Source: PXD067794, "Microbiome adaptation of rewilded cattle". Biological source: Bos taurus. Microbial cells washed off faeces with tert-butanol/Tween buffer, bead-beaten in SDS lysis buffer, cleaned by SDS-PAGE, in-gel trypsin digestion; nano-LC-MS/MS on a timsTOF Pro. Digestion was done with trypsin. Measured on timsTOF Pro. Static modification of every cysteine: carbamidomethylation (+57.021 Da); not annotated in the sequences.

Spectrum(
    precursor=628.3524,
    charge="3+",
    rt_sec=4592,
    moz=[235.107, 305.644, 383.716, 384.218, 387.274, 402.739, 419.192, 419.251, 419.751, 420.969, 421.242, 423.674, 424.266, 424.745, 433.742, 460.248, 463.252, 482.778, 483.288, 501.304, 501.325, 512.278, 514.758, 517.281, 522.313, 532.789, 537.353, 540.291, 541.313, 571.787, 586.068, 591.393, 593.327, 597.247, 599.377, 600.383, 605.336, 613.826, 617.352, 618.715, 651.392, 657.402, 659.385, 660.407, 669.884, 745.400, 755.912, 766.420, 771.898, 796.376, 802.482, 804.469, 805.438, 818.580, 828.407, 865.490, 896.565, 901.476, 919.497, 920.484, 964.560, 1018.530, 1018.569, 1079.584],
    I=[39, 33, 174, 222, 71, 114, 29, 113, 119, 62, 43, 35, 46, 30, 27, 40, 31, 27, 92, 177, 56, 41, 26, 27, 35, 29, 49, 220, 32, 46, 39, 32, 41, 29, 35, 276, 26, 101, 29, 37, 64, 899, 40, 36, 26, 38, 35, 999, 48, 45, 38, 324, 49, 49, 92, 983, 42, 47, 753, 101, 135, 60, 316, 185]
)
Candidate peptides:
  RPGLLNDVVDFGVNLVR (0.99)
Modified residues: none | Calculated mass: 1882.0425 Da | Explained intensity: 73% | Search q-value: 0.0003 | Observed mass: 1882.035 Da
Labelled peaks: 766.420 = b7 | 865.490 = b8 | 657.402 = y6 | 919.497 = y8 | 804.469 = y7 | 1018.569 = y9 | 600.383 = y5 | 540.291 = b10++ | 1079.584 = b10 | 383.716 = b7++ | 964.560 = b9 | 402.739 = y7++ | 613.826 = b11++ | 387.274 = y3 | 651.392 = b6 | 805.438 = b15++ | 537.353 = b5 | 901.476 = y8-H2O | 424.266 = b4 | 460.248 = y8++ | 419.192 = internal VDFG | 482.778 = b9++